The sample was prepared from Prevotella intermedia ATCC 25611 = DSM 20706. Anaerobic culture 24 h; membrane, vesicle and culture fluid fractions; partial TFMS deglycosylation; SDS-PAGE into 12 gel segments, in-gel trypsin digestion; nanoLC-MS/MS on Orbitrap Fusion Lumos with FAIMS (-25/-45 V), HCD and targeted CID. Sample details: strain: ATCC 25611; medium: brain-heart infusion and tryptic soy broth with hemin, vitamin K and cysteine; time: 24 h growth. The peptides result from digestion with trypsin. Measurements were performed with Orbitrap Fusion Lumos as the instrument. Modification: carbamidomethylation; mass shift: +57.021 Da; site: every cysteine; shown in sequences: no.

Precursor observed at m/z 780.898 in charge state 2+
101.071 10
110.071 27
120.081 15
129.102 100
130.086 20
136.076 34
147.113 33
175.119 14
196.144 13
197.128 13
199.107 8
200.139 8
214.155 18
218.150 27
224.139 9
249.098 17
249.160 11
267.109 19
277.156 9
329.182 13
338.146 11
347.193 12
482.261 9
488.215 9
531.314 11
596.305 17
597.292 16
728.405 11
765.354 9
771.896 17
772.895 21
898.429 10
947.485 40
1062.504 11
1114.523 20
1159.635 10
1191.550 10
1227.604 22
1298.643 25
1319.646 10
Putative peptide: QLKEDPW(kyn)EAIEAK
Posterior probability: 0.85
Other contenders: other 0.15
Modified residues: oxidation to kynurenine on W7 | Elemental formula: C69H109N17O24 | Intensity explained: 56% | Residues whose order the peaks leave open: Q1-L2, P6-E8, A9-I10
Marked peaks: 147.113 y1 | 218.150 y2 | 347.193 y3 | 531.314 y5 | 947.485 y8 | 1062.504 y9 | 1191.550 y10 | 1319.646 y11 | 129.102 y1-H2O | 130.086 y1-NH3 | 200.139 y2-H2O | 329.182 y3-H2O | 224.139 b2-H2O | 482.261 b4-NH3 | 596.305 b5-H2O | 597.292 b5-NH3 | 101.071 a1 | 214.155 a2 | 771.896 precursor-H2O²⁺ | 488.215 internal-PW(kyn)EA